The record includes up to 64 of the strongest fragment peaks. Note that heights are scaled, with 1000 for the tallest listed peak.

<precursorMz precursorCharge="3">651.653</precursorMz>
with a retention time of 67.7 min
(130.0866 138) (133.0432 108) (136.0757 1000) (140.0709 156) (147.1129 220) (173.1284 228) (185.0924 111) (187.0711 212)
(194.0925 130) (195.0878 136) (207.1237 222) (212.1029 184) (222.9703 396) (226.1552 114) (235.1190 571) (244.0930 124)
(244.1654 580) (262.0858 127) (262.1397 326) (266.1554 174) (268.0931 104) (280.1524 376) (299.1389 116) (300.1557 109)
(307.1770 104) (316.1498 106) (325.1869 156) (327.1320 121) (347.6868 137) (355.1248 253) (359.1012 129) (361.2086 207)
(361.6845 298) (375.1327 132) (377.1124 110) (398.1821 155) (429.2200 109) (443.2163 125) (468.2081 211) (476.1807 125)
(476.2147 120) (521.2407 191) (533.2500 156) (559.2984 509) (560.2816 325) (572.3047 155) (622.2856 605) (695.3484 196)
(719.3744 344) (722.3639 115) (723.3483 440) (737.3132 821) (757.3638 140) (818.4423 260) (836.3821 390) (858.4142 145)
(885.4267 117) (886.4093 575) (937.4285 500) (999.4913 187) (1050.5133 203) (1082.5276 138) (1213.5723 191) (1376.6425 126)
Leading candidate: QTIPHYYLTVDTC(+57.02)VDK (99%)
PTMs: carbamidomethylation on C13 | Chemical formula: C87H133N21O28S | Calculated mass: 1951.9350 Da | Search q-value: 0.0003 | Source protein: Acetyltransferase component of pyruvate dehydrogenase complex (KK1_018225, A0A151T9E3) | Order not fixed by the main ion series: Q1-H5
Matched peaks:
y1-17 130.0866
Imm-C(cam) 133.0432
Imm-Y 136.0757
y1 147.1129
internal-PH-28 207.1237
b2-18 212.1029
internal-PH 235.1190
internal-TC(+57.02) 262.0858
y2 262.1397
b5-18^2 280.1524
internal-YY-28 299.1389
internal-TVD 316.1498
b3-18 325.1869
internal-YY 327.1320
internal-DTC(+57.02)-18 359.1012
y3 361.2086
b6-18^2 361.6845
internal-C(+57.02)VD 375.1327
internal-DTC(+57.02) 377.1124
internal-PHY 398.1821
b7-18^2 443.2163
internal-VDTC(+57.02) 476.1807
y4 521.2407
b5-17 560.2816
y5 622.2856
b6-18 722.3639
b6-17 723.3483
y6 737.3132
y7 836.3821
b7-18 885.4267
b7-17 886.4093
y8 937.4285
b8-17 999.4913
y9 1050.5133
y10 1213.5723
y11 1376.6425
Likely co-fragmented peptide: EGGELVFGGVDPK, 2+, precursor 652.33. Ions: b2 187.0711, b3 244.0930, y2 244.1654, y6 572.3047, y7 719.3744, y8 818.4423

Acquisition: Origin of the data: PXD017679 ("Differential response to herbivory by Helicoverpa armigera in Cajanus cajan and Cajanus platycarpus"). The specimen is from Cajanus cajan. Sample conditions: material: leaf. Cleaved with trypsin. Run on Q Exactive HF.